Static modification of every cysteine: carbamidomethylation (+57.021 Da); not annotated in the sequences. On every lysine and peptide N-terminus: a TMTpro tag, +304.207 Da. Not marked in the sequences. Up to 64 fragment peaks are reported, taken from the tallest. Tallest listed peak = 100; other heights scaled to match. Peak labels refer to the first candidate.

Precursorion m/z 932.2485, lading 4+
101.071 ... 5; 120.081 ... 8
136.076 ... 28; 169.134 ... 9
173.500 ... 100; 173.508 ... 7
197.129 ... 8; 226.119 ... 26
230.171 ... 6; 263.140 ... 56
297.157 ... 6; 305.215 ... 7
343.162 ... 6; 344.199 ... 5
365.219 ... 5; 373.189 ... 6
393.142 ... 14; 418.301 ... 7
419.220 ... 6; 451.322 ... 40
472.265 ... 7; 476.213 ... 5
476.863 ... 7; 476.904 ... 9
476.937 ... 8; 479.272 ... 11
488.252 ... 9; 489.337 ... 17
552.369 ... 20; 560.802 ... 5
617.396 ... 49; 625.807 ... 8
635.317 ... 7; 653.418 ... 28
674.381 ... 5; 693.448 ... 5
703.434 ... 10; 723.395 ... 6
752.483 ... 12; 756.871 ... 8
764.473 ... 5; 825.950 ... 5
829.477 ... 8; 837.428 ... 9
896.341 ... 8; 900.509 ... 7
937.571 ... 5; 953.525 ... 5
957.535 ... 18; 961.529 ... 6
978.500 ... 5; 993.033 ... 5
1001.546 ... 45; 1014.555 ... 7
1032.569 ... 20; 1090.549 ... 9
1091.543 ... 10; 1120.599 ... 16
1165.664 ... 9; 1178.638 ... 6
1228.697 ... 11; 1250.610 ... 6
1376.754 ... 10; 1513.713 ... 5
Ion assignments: immonium Q = 101.071 | immonium Y = 136.076 | tag ion = 305.215 | internal NDL = 343.162 | internal PPIG = 365.219 | internal YND = 393.142 | y1 = 451.322 | b2 = 489.337 | y2 = 552.369 | b3 = 617.396 | y3 = 653.418 | y4 = 752.483 | b5 = 829.477 | b6 = 900.509 | y6 = 937.571 | b7 = 957.535 | y16-NH3++ = 993.033 | y16++ = 1001.546 | b8 = 1120.599 | y8 = 1165.664
What it could be:
1) AIQPDAGYYNDLVPPIGMLNNPMNAVTTK 0.90
Modified residues: only the fixed ones; Calculated mass: 3724.9454 Da; Precursor error: +5.2 ppm; Share of listed intensity explained: 42%; Bonds covered: 13 of 28; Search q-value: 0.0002; Protein match: pre-mRNA 3' end processing protein WDR33 (Wdr33, Q8K4P0); Organism: Mus musculus; Order not fixed by the main ion series: A1-I2, P4-D5, Y9-V13, P14-N21, P22-M23, N24-A25

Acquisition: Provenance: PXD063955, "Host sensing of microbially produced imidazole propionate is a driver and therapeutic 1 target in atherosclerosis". Sample source (organism): Mus musculus. The sample was digested using trypsin. Peptides were fragmented with HCD and the spectra were recorded on Orbitrap Fusion.